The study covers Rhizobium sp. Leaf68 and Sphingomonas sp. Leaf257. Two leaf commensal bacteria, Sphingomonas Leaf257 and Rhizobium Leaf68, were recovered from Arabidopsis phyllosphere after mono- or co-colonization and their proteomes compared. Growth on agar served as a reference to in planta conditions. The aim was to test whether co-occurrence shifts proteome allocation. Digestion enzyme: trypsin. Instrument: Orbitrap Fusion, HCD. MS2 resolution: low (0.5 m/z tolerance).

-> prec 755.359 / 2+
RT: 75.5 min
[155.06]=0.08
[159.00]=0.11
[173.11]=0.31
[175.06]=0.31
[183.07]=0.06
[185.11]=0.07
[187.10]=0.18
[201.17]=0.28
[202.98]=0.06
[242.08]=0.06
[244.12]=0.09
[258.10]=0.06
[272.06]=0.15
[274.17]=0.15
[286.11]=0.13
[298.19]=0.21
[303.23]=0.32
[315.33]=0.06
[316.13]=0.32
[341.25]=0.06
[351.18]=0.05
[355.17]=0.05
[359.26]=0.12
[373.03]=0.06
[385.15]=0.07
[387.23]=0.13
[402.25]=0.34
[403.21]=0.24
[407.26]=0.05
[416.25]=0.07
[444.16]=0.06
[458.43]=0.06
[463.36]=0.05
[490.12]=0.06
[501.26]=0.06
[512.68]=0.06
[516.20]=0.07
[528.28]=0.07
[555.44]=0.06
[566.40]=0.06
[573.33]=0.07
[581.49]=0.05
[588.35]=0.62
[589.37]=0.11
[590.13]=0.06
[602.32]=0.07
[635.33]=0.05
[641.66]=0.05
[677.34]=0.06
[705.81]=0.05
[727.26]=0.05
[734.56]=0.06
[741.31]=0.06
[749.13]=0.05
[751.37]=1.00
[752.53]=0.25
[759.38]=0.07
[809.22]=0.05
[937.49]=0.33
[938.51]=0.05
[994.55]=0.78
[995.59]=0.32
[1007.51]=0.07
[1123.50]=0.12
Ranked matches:
  LSDAEGWYWVQR	0.50
  ISDAEGWYWVQR	0.50
Observed mass: 1508.703 Da
What each peak is (best match):
m/z 175.06: y(1)
m/z 303.23: y(2)
m/z 402.25: y(3)
m/z 588.35: y(4)
m/z 751.37: y(5)
m/z 937.49: y(6)
m/z 994.55: y(7)
m/z 1123.50: y(8)
m/z 201.17: b(2)
m/z 316.13: b(3)
m/z 387.23: b(4)
m/z 516.20: b(5)
m/z 573.33: b(6)
m/z 759.38: b(7)
m/z 286.11: y(2)-NH3
m/z 385.15: y(3)-NH3
m/z 183.07: b(2)-H2O
m/z 298.19: b(3)-H2O
m/z 741.31: b(7)-H2O
m/z 173.11: a(2)
m/z 359.26: a(4)
m/z 159.00: imm W
m/z 589.37: y(4) iso1
m/z 752.53: y(5) iso1
m/z 938.51: y(6) iso1
m/z 995.59: y(7) iso1